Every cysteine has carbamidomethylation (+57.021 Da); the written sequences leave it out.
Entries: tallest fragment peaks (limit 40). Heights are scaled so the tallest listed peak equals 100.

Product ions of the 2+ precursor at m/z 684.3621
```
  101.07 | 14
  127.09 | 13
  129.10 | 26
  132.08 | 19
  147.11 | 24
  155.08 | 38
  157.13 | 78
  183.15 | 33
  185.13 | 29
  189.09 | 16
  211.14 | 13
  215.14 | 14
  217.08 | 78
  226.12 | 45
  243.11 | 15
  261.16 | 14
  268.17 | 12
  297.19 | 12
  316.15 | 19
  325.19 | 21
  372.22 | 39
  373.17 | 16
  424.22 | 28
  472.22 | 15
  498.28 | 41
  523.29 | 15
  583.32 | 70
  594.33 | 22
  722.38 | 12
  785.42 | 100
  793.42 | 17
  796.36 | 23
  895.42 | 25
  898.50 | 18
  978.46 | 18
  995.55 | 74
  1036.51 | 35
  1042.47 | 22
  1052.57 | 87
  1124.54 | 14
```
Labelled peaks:
101.07 → imm(Q)
127.09 → internal-GP-CO
129.10 → y1-H2O
147.11 → y1
155.08 → internal-GP
183.15 → internal-PI-CO
189.09 → a2
211.14 → internal-PI
215.14 → internal-IT
217.08 → b2
226.12 → internal-PQ
268.17 → internal-GPI
316.15 → b3
372.22 → y3
373.17 → b4
498.28 → y9++
898.50 → y8
995.55 → y9
1052.57 → y10
Proposed peptide: TDVGPITTPNPQK
Match probability: 99%
Modified residues: none; Precursor error: +0.3 ppm; Matched intensity: 51%; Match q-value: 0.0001; Protein match: Slr0483 protein (slr0483, Q55176); Residues: 28-40

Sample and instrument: Species sampled: Synechocystis sp. PCC 6803 substr. GT-I. Sample conditions: strain: PCC 6803 substrain GT-I; material: cells; medium: BG-11; setting: turbidostat photobioreactor, artificial day-night light regime, 7% CO2. The peptides come from proteins digested with trypsin. Acquired on Q Exactive HF with HCD.